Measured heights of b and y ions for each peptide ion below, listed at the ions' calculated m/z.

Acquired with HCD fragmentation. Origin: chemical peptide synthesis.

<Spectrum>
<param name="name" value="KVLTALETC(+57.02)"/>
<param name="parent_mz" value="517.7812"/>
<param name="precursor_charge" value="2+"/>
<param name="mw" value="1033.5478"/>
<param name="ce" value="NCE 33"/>
<mz>179.048 228.171 280.096 313.715 341.255 378.237 409.139 428.761 442.302 513.340 522.223 593.260 626.424 694.308 755.466 856.514 906.460</mz>
<ab>1.000 0.023 0.500 0.003 0.066 0.004 0.021 0.007 0.034 0.074 0.010 0.004 0.076 0.004 0.086 0.034 0.002</ab>
<assignment>"y1" "b2" "y2" "b6++" "b3" "b7++" "y3" "b8++" "b4" "b5" "y4" "y5" "b6" "y6" "b7" "b8" "y8"</assignment>
</Spectrum>

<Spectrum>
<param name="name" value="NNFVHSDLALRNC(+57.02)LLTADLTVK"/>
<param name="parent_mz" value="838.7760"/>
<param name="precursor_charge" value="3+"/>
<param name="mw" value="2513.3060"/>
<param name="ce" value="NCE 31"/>
<mz>147.113 229.093 246.181 347.229 376.162 460.313 475.230 612.289 624.337 747.425 827.910 850.990 884.452 908.503 952.019 1020.549 1028.007 1070.083</mz>
<ab>0.490 0.952 0.395 0.200 1.000 0.368 0.210 0.168 0.107 0.083 0.086 0.086 0.157 0.120 0.268 0.533 0.276 0.122</ab>
<assignment>"y1" "b2" "y2" "y3" "b3" "y4" "b4" "b5" "y11++" "y7" "b14++" "y15++" "b15++" "y16++" "y17++" "y18++" "b18++" "y19++"</assignment>
</Spectrum>

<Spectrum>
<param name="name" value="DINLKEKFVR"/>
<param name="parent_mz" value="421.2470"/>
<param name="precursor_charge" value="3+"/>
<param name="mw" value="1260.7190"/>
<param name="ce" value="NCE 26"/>
<mz>175.119 211.132 229.118 274.187 275.179 292.674 339.700 343.161 403.748 421.243 421.256 456.245 460.290 517.311 549.351 573.853 584.340 678.393 713.383 806.488 841.478 919.572</mz>
<ab>0.021 0.012 0.074 0.023 0.012 0.001 0.006 0.023 0.099 0.736 0.736 0.005 0.136 1.000 0.030 0.028 0.001 0.049 0.004 0.034 0.002 0.001</ab>
<assignment>"y1" "y3++" "b2" "y2" "y4++" "b5++" "y5++" "b3" "y6++" "b7++" "y3" "b4" "y7++" "y8++" "y4" "y9++" "b5" "y5" "b6" "y6" "b7" "y7"</assignment>
</Spectrum>

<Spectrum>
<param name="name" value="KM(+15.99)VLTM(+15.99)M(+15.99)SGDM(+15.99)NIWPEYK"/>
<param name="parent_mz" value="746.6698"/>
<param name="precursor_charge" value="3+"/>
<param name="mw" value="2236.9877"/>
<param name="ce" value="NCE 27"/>
<mz>147.113 310.176 368.690 375.206 439.219 488.290 536.271 589.338 645.266 702.287 722.351 736.373 758.829 835.435 851.869 949.478 1096.513 1142.489 1211.540 1268.562 1403.567</mz>
<ab>0.146 0.239 0.053 0.079 0.037 0.148 1.000 0.079 0.045 0.145 0.557 0.111 0.183 0.086 0.049 0.042 0.041 0.042 0.048 0.043 0.042</ab>
<assignment>"y1" "y2" "b6++" "b3" "y3" "b4" "y4" "b5" "b11++" "b12++" "y5" "b6" "b13++" "y6" "b14++" "y7" "y8" "b10" "y9" "y10" "b12"</assignment>
</Spectrum>

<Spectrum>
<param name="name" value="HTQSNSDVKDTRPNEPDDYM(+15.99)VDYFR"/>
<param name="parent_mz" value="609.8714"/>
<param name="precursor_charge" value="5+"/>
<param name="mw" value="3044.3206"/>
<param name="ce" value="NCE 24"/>
<mz>175.119 239.114 322.187 350.177 385.657 423.694 485.251 505.226 556.752 568.247 570.599 600.278 641.293 679.635 685.326 699.346 733.989 770.306 783.001 846.381 855.396 1018.949</mz>
<ab>0.035 0.023 0.058 0.067 0.017 0.094 0.242 0.045 0.040 0.024 0.038 0.655 0.092 1.000 0.036 0.640 0.634 0.066 0.240 0.064 0.034 0.062</ab>
<assignment>"y1" "b2" "y2" "y5++" "b7++" "y6++" "y3" "y7++" "b10++" "b5" "b15+++" "y4" "b17+++" "b18+++" "b12++" "y5" "b19+++" "b7" "b20+++" "y6" "b15++" "b18++"</assignment>
</Spectrum>

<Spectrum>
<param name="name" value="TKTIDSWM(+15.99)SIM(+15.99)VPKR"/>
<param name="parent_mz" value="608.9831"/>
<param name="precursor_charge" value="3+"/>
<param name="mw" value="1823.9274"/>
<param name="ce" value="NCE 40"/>
<mz>175.119 200.637 230.150 303.214 323.689 331.198 380.231 400.267 416.714 423.747 444.282 497.265 499.335 559.309 590.304 646.370 759.455 832.420 846.487 979.455 993.522 1066.487 1381.660</mz>
<ab>0.616 0.031 0.515 0.073 0.030 0.153 0.031 1.000 0.011 0.024 0.042 0.031 0.361 0.056 0.017 0.418 0.099 0.064 0.275 0.010 0.063 0.014 0.015</ab>
<assignment>"y1" "y3++" "b2" "y2" "y5++" "b3" "y6++" "y3" "b7++" "y7++" "b4" "y8++" "y4" "b5" "y9++" "y5" "y6" "b7" "y7" "b8" "y8" "b9" "y11"</assignment>
</Spectrum>

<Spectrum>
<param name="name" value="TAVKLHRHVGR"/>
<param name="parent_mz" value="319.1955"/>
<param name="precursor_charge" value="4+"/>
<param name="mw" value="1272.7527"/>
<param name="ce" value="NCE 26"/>
<mz>334.874 367.897 381.218 391.576 437.760 472.283 501.807 551.341</mz>
<ab>0.216 0.511 0.241 0.799 0.812 0.130 1.000 0.208</ab>
<assignment>"y8+++" "y9+++" "y6++" "y10+++" "y7++" "b8++" "y8++" "y9++"</assignment>
</Spectrum>

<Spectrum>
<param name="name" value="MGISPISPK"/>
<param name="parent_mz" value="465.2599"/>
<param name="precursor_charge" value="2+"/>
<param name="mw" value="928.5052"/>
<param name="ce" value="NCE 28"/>
<mz>147.113 189.069 244.166 271.171 302.153 314.687 331.198 371.229 389.185 541.334 628.366 741.451 798.472</mz>
<ab>0.100 0.404 0.162 0.115 0.194 0.038 0.159 0.043 0.092 0.522 0.998 0.259 1.000</ab>
<assignment>"y1" "b2" "y2" "y5++" "b3" "y6++" "y3" "y7++" "b4" "y5" "y6" "y7" "y8"</assignment>
</Spectrum>

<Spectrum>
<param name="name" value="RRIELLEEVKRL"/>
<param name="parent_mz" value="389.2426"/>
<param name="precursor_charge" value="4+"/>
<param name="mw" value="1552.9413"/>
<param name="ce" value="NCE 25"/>
<mz>157.108 208.653 258.187 278.172 288.203 296.183 322.708 334.714 387.229 391.256 414.587 416.298 443.771 455.777 474.956 500.314 515.366 520.298 564.835 569.833 621.377 644.409 773.452</mz>
<ab>0.011 0.019 0.592 0.056 0.050 0.005 0.058 0.062 0.019 0.211 0.005 0.305 0.033 0.513 0.009 0.029 0.095 1.000 0.007 0.031 0.007 0.046 0.018</ab>
<assignment>"b2++" "y3++" "y4++" "b4++" "y2" "y7+++" "y5++" "b5++" "y6++" "b6++" "y10+++" "y3" "y7++" "b7++" "b11+++" "y8++" "y4" "b8++" "y9++" "b9++" "y10++" "y5" "y6"</assignment>
</Spectrum>